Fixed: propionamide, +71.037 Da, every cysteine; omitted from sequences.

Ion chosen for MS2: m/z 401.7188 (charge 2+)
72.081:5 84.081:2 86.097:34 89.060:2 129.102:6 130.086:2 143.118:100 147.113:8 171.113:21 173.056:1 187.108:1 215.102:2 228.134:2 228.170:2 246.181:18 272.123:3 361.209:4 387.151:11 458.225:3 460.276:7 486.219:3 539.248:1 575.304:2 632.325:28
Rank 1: GLGDVDVK
Probability: 0.99
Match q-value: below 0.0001 | From protein: Phosphoenolpyruvate carboxykinase, cytosolic [GTP] (PCK1, Q8HYZ4) | Taxon: Bos taurus
Annotated peaks:
y1	147.113
y2	246.181
y3	361.209
y4	460.276
y5	575.304
y6	632.325
b2	171.113
b3	228.134
y1-H2O	129.102
y1-NH3	130.086
y2-H2O	228.170
b6-H2O	539.248
a2	143.118
internal-GD	173.056
internal-DV-CO	187.108
internal-DV	215.102
internal-GDV	272.123
internal-GDVD	387.151
immonium V	72.081
immonium K-NH3	84.081
immonium L/I	86.097

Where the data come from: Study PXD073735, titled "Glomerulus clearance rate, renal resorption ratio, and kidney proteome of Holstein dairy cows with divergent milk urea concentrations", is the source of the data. The sample under study is from Bos taurus. Sample details: strain: German Holstein; material: kidney cortex and medulla; medium: total mixed ration, 15% crude protein. Cleavage enzyme: trypsin. Which instrument? Q Exactive HF.